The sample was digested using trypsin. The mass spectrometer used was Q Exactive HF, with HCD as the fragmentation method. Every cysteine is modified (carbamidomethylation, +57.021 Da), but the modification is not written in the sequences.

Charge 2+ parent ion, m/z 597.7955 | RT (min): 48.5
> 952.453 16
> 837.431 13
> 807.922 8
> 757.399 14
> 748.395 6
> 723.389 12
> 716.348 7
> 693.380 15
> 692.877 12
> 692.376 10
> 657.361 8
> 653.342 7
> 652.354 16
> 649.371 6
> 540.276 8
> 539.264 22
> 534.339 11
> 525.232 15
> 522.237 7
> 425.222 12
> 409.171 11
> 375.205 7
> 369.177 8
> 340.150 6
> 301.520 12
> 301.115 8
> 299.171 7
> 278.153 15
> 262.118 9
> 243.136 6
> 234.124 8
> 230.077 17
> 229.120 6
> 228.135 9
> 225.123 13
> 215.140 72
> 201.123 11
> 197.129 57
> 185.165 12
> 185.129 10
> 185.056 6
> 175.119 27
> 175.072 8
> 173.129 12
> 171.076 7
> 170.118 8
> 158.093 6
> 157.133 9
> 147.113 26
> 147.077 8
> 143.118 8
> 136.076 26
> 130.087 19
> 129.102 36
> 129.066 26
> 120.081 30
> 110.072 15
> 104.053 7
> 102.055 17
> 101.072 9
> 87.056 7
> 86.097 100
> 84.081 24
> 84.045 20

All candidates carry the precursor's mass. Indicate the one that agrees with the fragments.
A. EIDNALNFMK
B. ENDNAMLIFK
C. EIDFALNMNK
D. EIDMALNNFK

Result: A, EIDNALNFMK.

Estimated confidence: 99%
Annotation: E-H2O immonium at 84.045 | K-NH3 immonium at 84.081 | L/I immonium at 86.097 | N immonium at 87.056 | a1 at 102.055 | M immonium at 104.053 | F immonium at 120.081 | y1-H2O at 129.102 | y1-NH3 at 130.087 | y1 at 147.113 | internal AL-CO at 157.133 | internal AL at 185.129 | internal ID-CO at 201.123 | a2 at 215.140 | b2-H2O at 225.123 | internal LN at 228.135 | internal ID at 229.120 | internal DN at 230.077 | internal NF-CO at 234.124 | b2 at 243.136 | internal NF at 262.118 | y2 at 278.153 | internal NAL at 299.171 | internal DNA at 301.115 | b3-H2O at 340.150 | internal LNF at 375.205 | y3 at 425.222 | y4-NH3 at 522.237 | b5-H2O at 525.232 | y4 at 539.264 | y5 at 652.354 | y6 at 723.389 | y7 at 837.431 | y8 at 952.453